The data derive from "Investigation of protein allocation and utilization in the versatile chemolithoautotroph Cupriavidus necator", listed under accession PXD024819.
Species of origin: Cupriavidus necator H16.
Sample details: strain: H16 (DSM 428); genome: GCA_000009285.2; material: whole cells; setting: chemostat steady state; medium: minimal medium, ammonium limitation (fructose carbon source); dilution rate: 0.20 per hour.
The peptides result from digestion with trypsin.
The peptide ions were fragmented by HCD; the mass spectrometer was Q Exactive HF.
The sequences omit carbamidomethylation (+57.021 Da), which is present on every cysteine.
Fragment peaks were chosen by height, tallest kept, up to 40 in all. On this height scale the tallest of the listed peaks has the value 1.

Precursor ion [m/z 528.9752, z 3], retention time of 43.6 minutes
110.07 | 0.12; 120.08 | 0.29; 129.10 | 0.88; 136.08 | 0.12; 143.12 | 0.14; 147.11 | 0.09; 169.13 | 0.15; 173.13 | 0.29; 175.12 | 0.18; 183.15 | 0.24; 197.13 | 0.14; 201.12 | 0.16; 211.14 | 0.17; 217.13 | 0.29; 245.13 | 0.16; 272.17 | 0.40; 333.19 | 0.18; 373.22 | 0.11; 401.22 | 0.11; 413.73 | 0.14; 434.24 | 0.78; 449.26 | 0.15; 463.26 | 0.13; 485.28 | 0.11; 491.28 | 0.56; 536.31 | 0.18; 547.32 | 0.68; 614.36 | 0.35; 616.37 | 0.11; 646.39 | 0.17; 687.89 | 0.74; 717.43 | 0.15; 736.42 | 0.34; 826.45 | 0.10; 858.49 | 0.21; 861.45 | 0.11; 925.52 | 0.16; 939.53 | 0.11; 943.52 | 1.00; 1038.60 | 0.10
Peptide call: LPFGVKPEAVLTASR
Chance of being right: 99%
Modified residues: none
Matched intensity: 67%
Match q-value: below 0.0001
From protein: Glucan biosynthesis protein D (H16_B1721, Q0K0G8)
Residues: 461-475
Species: Cupriavidus necator
Precursor neutral mass: 1583.904 Da
Order not shown by the fragments: G4-V5, P7-E8, A13-S14
Matched peaks: 120.08 = Imm-F; 175.12 = y1; 183.15 = a2; 211.14 = b2; 217.13 = int(PF-CO); 245.13 = int(PF); 333.19 = y3; 401.22 = int(PFGV); 434.24 = y4; 463.26 = y9-H2O²⁺; 491.28 = y14³⁺; 536.31 = y10²⁺; 547.32 = y5; 614.36 = y12²⁺; 646.39 = y6; 687.89 = y13²⁺; 717.43 = y7; 736.42 = y14²⁺; 925.52 = y9-H2O; 939.53 = b9; 943.52 = y9; 1038.60 = b10